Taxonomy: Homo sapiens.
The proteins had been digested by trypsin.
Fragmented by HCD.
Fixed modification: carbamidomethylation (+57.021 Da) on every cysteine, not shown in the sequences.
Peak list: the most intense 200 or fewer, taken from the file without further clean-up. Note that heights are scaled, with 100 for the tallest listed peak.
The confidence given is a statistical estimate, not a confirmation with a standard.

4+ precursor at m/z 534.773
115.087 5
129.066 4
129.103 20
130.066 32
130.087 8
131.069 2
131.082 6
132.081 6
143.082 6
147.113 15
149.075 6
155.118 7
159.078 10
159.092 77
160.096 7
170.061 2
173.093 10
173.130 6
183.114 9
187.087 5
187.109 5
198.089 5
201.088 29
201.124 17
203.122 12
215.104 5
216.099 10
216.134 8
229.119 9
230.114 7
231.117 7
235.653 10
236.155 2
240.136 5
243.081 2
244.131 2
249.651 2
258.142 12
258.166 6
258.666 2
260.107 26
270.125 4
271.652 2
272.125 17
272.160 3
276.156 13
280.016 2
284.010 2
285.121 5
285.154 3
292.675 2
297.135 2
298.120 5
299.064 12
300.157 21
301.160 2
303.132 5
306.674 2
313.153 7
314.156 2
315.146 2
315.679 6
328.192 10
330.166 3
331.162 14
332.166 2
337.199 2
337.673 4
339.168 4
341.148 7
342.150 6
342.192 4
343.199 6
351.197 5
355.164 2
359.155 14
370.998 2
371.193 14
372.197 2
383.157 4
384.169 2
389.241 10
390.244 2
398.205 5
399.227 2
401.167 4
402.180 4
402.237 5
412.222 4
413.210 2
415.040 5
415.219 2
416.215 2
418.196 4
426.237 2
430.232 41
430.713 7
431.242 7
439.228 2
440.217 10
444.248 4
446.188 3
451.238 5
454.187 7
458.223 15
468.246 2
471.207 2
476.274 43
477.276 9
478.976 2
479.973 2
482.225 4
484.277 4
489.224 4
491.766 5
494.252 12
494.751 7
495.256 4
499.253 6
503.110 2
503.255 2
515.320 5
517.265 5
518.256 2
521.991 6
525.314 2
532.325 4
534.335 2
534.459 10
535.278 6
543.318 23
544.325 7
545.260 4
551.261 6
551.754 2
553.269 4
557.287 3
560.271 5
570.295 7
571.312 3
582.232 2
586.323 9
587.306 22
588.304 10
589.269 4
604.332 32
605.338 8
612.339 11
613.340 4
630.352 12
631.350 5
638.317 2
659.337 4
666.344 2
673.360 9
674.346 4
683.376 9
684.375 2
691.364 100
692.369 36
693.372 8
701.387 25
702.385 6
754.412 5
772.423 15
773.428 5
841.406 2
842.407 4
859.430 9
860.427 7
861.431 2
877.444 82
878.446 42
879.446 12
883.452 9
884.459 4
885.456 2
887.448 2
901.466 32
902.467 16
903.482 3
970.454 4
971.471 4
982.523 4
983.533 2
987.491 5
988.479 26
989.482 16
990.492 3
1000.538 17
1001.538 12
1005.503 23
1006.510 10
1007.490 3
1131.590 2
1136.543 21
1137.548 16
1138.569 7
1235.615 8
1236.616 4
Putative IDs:
1. SKDVLSAAEVMQWSQSLEK: 99%
Explained intensity: 79%
Bonds covered: 17 of 18
Protein match: Regulator of G-protein signaling 1 (RGS1, Q08116)
Protein positions: 70-88
Protein's organism: Homo sapiens
Neutral mass: 2135.063 Da
Order not shown by the fragments: S1-K2
Matched peaks:
115.087	internal AA-CO
129.103	y1-H2O
130.087	y1-NH3
131.082	internal SA-CO
143.082	internal AA
147.113	y1
159.078	internal SA
159.092	Imm-W
160.096	Imm-W iso1
173.093	internal AE-CO
173.130	internal LS-CO
183.114	internal LS-H2O
187.109	internal DV-CO
198.089	internal SQ-H2O
201.088	internal AE
201.124	internal LS
203.122	internal VM-CO
215.104	internal DV
216.099	internal SQ
216.134	b2
229.119	internal EV
230.114	internal SAA
231.117	internal VM
244.131	internal KD
260.107	internal MQ
272.125	internal AAE
272.160	b5 2+
276.156	y2
285.121	internal SQS-H2O
300.157	internal AEV
301.160	internal AEV iso1
303.132	internal SQS
306.674	b6-H2O 2+
313.153	b3-H2O
314.156	b3-H2O iso1
315.146	internal QW
315.679	b6 2+
330.166	internal SLE
331.162	b3
332.166	b3 iso1
337.673	y6-NH3 2+
342.192	b7-H2O 2+
343.199	internal KDV
351.197	b7 2+
359.155	internal SAAE
371.193	internal AAEV
372.197	internal AAEV iso1
384.169	internal QWS-H2O
389.241	y3
390.244	y3 iso1
402.180	internal QWS
402.237	a4
412.222	b4-H2O
415.219	internal DVLS
416.215	internal SQSL
430.232	b4
430.713	y7-NH3 2+
439.228	y7 2+
446.188	internal MQW
451.238	b9 2+
476.274	y4
477.276	y4 iso1
491.766	b10-H2O 2+
494.252	y8-H2O 2+
494.751	y8-H2O 2+ iso1
495.256	y8-H2O 2+ iso2
503.255	y8 2+
515.320	a5
543.318	b5
544.325	b5 iso1
545.260	internal VMQW
557.287	b11-H2O 2+
586.323	y5-H2O
587.306	y5-NH3
588.304	y5-NH3 iso1
604.332	y5
605.338	y5 iso1
612.339	b6-H2O
613.340	b6-H2O iso1
630.352	b6
631.350	b6 iso1
673.360	y6-H2O
674.346	y6-NH3
683.376	b7-H2O
684.375	b7-H2O iso1
691.364	y6
692.369	y6 iso1
693.372	y6 iso2
701.387	b7
702.385	b7 iso1
754.412	b8-H2O
772.423	b8
773.428	b8 iso1
859.430	y7-H2O
860.427	y7-H2O iso1
861.431	y7-H2O iso2
877.444	y7
878.446	y7 iso1
879.446	y7 iso2
883.452	b9-H2O
884.459	b9-H2O iso1
885.456	b9-H2O iso2
901.466	b9
902.467	b9 iso1
982.523	b10-H2O
983.533	b10-H2O iso1
987.491	y8-H2O
988.479	y8-NH3
989.482	y8-NH3 iso1
990.492	y8-NH3 iso2
1000.538	b10
1001.538	b10 iso1
1005.503	y8
1006.510	y8 iso1
1136.543	y9
1137.548	y9 iso1
1235.615	y10
1236.616	y10 iso1